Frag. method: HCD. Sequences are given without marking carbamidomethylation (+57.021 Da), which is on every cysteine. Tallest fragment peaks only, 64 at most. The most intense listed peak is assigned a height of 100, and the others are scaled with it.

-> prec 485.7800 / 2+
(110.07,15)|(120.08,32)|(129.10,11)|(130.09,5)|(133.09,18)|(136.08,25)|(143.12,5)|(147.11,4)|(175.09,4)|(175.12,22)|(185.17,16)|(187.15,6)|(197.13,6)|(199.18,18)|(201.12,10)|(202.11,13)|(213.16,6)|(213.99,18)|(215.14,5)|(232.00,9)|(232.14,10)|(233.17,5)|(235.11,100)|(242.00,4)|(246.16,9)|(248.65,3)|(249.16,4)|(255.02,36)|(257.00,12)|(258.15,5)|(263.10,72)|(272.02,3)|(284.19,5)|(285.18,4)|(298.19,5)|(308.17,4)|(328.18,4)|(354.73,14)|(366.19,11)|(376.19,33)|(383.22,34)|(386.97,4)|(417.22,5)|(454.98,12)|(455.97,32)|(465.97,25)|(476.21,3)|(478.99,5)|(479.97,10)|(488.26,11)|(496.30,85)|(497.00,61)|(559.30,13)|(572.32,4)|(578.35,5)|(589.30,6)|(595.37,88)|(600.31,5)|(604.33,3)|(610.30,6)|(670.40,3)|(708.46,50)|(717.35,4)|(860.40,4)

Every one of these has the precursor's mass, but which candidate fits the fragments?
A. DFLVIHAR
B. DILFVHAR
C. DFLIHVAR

DFLVIHAR, listed as A. Count the b and y ions that match: 11 for A, 3 for B and 8 for C.

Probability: 0.99
Peak assignments: a2 = 235.11 | y5 = 595.37 | y4 = 496.30 | b2 = 263.10 | y6 = 708.46 | y3 = 383.22 | b3 = 376.19 | immonium F = 120.08 | y1 = 175.12 | LV-CO internal = 185.17 | immonium H = 110.07 | y6++ = 354.73 | y3-NH3 = 366.19 | y2 = 246.16 | LV internal = 213.16 | y5++ = 298.19 | y5-NH3 = 578.35 | y4++ = 248.65